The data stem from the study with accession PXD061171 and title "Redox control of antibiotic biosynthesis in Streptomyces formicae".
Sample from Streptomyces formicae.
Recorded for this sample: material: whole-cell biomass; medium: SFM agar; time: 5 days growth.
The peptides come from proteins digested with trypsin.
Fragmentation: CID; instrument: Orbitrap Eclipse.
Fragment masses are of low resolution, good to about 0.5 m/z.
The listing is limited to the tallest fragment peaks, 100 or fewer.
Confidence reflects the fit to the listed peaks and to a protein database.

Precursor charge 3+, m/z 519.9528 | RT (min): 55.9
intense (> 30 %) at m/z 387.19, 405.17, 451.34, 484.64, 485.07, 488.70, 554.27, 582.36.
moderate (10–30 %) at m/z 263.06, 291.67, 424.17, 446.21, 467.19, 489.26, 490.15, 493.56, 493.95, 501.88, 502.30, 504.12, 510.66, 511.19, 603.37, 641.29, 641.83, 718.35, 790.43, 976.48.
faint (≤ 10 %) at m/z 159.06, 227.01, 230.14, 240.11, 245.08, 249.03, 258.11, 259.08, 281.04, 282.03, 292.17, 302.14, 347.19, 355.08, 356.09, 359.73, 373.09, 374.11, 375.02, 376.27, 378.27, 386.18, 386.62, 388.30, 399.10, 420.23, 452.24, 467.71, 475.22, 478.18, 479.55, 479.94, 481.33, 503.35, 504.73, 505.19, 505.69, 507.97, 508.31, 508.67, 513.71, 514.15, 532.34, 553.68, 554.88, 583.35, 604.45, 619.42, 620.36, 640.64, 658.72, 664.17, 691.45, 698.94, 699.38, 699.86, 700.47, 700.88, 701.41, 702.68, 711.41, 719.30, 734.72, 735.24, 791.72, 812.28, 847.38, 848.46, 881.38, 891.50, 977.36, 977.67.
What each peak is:
291.67	y2^2
424.17	b5^2
451.34	y1
452.24	y1+i
488.70	b6^2
532.34	b2
554.27	b7^2
582.36	y2
583.35	y2+i
603.37	b3
604.45	b3+i
711.41	y3
718.35	b4
719.30	b4+i
847.38	b5
848.46	b5+i
976.48	b6
977.36	b6+i
Best match: (+304.21)-NLADEEMK(+304.21)
Confidence: near certain, 99%
Also possible: nothing close
Mass error: +0.0 ppm
Protein match: Putative nucleotide sugar-1-phosphate transferase (KY5_7127, A0A291QL22)
Precursor neutral mass: 1556.837 Da